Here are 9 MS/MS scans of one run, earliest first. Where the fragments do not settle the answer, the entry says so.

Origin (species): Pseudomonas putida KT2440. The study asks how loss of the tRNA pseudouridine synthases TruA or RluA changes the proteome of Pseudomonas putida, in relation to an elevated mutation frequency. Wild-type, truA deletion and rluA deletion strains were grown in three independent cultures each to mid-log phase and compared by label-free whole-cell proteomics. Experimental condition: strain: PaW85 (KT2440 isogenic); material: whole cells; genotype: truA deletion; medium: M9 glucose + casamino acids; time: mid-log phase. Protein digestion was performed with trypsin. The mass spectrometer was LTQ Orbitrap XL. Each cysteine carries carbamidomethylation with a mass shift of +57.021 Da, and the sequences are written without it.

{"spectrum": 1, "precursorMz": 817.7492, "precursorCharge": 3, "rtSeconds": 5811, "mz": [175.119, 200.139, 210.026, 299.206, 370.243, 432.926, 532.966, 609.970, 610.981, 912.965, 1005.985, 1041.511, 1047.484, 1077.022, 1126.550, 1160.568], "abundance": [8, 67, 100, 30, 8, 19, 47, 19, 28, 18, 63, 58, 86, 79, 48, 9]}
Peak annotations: {"y1 +R": 175.12, "y9": 1047.48, "y10 +I": 1160.57, "y19^2+": 1005.99, "y20^2+ +A": 1041.51, "y21^2+ +A": 1077.02, "y22^2+ +V": 1126.55, "b2 +AK": 200.14, "b3 +V": 299.21, "b4 +A": 370.24}
ID: AKVAAGEAGGITQHIGAYHVETDR
Confidence: 0.90

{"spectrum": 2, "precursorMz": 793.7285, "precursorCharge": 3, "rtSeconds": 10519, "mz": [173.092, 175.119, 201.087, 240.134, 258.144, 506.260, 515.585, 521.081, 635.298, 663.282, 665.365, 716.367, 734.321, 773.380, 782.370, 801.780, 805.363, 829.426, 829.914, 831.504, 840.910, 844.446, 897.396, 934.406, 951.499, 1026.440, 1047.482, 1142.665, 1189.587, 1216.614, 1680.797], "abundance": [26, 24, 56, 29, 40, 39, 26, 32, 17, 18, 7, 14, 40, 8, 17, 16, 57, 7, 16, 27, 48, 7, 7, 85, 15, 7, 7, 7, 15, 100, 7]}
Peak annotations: {"y1 +R": 175.12, "y5": 663.28, "y6 +A": 734.32, "y7 +A": 805.36, "y8 +E": 934.41, "y9 +I": 1047.48, "y16": 1680.80, "y16^2+": 840.91, "b2 +AE": 201.09, "a2": 173.09, "internal SAV-H2O": 240.13, "internal SAV": 258.14}
ID: AEASAGLVPHSAVAAIEAACQAER
Confidence: 0.90

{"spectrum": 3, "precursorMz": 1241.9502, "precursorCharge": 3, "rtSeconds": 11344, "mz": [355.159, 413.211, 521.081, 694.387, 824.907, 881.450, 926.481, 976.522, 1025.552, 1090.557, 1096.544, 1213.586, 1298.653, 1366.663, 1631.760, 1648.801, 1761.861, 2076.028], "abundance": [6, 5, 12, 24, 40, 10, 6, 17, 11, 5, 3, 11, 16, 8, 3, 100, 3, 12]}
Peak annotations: {"y3 +HEK": 413.21, "y6 +PAI": 694.39, "y9 +PAN": 976.52, "y10 +N": 1090.56, "y12 +FE": 1366.66, "y15 +PGQ": 1648.80, "y15^2+": 824.91, "y16 +L": 1761.86, "y16^2+": 881.45, "y21^2+": 1213.59, "b9": 926.48, "b10 +V": 1025.55, "b13 +ASD": 1298.65, "b19": 2076.03, "y15-NH3": 1631.76, "internal PEQ": 355.16}
ID: GAIEKANEIVASDPEQYFLPGQFENPANPAIHEK
Confidence: 0.90

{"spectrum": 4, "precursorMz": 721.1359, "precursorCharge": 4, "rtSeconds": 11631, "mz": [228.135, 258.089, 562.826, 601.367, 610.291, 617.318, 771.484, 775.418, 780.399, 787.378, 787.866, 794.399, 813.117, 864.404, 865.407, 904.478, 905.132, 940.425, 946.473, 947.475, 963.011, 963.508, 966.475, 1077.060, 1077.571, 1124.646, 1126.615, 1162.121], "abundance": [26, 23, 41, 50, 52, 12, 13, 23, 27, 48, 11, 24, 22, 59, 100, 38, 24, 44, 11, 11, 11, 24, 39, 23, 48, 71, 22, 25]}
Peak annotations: {"y6": 601.37, "y8 +AV": 771.48, "y12": 1124.65, "y12^2+": 562.83, "y19^2+": 963.01, "y21^2+ +EV": 1077.06, "y22^2+ +V": 1126.62, "y23^2+ +A": 1162.12, "y27^3+": 904.48, "b3 +GLG": 228.14, "y19^2+ iso1": 963.51, "y21^2+ iso1": 1077.57}
ID: GLGSMIAVEVFEKGTHTPNAAAVGQVVAK
Confidence: 0.90

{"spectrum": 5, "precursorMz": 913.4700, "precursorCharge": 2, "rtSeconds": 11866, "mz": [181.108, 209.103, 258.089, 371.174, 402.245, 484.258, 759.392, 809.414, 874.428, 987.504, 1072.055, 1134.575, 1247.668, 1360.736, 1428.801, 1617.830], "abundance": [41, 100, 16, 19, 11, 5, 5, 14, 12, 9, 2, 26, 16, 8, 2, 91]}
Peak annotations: {"y4": 402.25, "y7 +EID": 759.39, "y8 +D": 874.43, "y9 +I": 987.50, "y10 +F": 1134.58, "y11 +I": 1247.67, "y12 +I": 1360.74, "y14 +PC": 1617.83, "y14^2+": 809.41, "b2 +HA": 209.10, "a2": 181.11, "internal PC": 258.09, "internal PCI": 371.17, "internal PCII": 484.26}
ID: HAPCIIFIDEIDAVGR
Confidence: 0.99

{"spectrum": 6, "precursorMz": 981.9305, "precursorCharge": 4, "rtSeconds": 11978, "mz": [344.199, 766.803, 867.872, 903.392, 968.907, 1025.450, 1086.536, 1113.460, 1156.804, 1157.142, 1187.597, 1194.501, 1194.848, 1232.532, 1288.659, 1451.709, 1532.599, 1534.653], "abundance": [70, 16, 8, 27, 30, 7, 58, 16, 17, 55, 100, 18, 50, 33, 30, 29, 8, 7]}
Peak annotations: {"y9": 1086.54, "y12 +CCQ": 1534.65, "y14^2+ +AE": 867.87, "y15^2+ +A": 903.39, "y16^2+ +M": 968.91, "y17^2+ +I": 1025.45, "y21^2+": 1232.53, "y29^3+": 1156.80, "y30^3+ +L": 1194.50, "b3 +MVI": 344.20, "y29^3+ iso1": 1157.14}
ID: MVILMDDEDRENEGDIIMAAECCQPEHINFMAK
Confidence: 0.45
Also possible: MVILMDDEDRENEGDLIMAAECCQPEHINFMAK, probability 0.45
Mass alone cannot separate the I and L versions.

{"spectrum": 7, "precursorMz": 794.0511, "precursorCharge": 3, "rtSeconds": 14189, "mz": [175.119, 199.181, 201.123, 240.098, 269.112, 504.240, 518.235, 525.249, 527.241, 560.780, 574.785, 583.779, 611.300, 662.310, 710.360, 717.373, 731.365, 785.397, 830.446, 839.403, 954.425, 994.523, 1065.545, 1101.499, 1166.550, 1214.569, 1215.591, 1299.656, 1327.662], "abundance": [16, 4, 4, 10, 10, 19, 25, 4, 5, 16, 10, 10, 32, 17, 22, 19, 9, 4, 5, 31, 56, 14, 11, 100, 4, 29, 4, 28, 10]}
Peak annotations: {"y1 +R": 175.12, "y5": 611.30, "y6 +V": 710.36, "y7 +E": 839.40, "y9 +FD": 1101.50, "y10 +I": 1214.57, "y11 +L": 1327.66, "b8": 954.43, "b9^2+ +V": 527.24, "b10 +L": 1166.55, "b10^2+": 583.78, "b2-H2O": 240.10, "b9-H2O^2+": 518.24, "b10-H2O^2+": 574.79}
ID: EQCDKHGVVLIFDEVMTGFR
Confidence: 0.90

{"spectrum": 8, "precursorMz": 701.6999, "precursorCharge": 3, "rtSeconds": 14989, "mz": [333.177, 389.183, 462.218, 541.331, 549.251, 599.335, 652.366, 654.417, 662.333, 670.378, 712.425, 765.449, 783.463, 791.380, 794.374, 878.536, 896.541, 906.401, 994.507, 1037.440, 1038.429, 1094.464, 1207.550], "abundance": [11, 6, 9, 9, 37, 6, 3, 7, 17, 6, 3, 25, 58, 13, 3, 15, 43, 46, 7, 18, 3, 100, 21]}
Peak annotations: {"y3 +ADK": 333.18, "y4 +E": 462.22, "y5 +S": 549.25, "y6 +L": 662.33, "y7 +E": 791.38, "y8 +D": 906.40, "y9 +M": 1037.44, "y10 +G": 1094.46, "y11 +L": 1207.55, "b5": 599.34, "b6 +I": 712.43, "b7 +A": 783.46, "b8 +I": 896.54, "b7-H2O": 765.45, "b8-H2O": 878.54}
ID: ELKDIIAILGMDELSEADK
Confidence: 0.99

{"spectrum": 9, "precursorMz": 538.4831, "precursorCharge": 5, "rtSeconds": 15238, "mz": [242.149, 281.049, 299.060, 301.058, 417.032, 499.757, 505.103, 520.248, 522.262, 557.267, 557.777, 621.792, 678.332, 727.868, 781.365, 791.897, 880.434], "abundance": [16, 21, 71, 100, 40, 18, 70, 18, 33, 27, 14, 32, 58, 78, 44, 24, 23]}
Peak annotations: {"y9^2+": 499.76, "y10^2+ +D": 557.27, "y11^2+ +E": 621.79, "y12^2+ +L": 678.33, "y13^2+ +V": 727.87, "y14^2+ +Q": 791.90, "b5": 520.25, "b7 +FN": 781.37, "b8 +V": 880.43, "internal LQ": 242.15}
ID: AHPDVFNVLLQVLEDGRLTDSHGR
Confidence: 0.90